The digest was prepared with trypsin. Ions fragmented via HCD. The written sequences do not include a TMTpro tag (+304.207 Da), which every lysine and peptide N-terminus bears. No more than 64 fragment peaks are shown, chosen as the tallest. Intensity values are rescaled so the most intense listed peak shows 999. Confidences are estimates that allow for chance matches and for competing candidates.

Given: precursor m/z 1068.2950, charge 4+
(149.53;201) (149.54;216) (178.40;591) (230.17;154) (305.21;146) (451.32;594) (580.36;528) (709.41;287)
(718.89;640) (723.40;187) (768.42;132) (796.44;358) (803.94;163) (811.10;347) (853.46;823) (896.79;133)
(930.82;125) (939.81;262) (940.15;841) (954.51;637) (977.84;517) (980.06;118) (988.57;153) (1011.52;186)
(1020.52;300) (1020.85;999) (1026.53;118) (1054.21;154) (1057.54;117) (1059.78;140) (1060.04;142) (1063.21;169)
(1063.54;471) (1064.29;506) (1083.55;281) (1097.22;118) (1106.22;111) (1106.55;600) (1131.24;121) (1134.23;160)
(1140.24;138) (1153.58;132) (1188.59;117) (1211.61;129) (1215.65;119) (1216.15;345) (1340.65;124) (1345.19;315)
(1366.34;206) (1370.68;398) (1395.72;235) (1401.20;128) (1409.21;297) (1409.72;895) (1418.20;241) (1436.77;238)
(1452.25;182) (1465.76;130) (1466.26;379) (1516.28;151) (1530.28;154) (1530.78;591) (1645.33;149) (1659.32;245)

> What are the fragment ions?
b24+++ M+1: 1020.85
b22++ M+1: 1409.72
b22+++ M+1: 940.15
y5: 853.46
b10++: 718.89
y6: 954.51
y1: 451.32
y2: 580.36
b25+++ M+1: 1063.54
b23++ M+1: 1466.26
y4: 796.44
b24+++: 1020.52
b22++: 1409.21
y3: 709.41
y7: 1083.55
b22+++: 939.81
b10: 1436.77
b4: 723.40
b25+++: 1063.21
b12++: 803.94
b24++: 1530.28
whole tag: 305.21
b21+++: 896.79
b11++: 768.42
b23++: 1465.76
y8: 1211.61
y9: 1340.65
b19++: 1215.65
b26+++: 1106.22

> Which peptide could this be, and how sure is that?
  VFGDRELTVDVAVIRPENDEEEIEQETGSEEK (99%)

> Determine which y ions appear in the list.
y1, y2, y3, y4, y5, y6, y7, y8 and y9.

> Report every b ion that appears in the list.
b4, b10, b11, b12, b19, b21, b22, b23, b24, b25 and b26.

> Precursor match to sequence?
The expected m/z is 1068.2928, making the error +2.0 ppm.

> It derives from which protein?
Single-stranded nucleic acid-binding protein (SBP1, P10080), residues 261 to 292.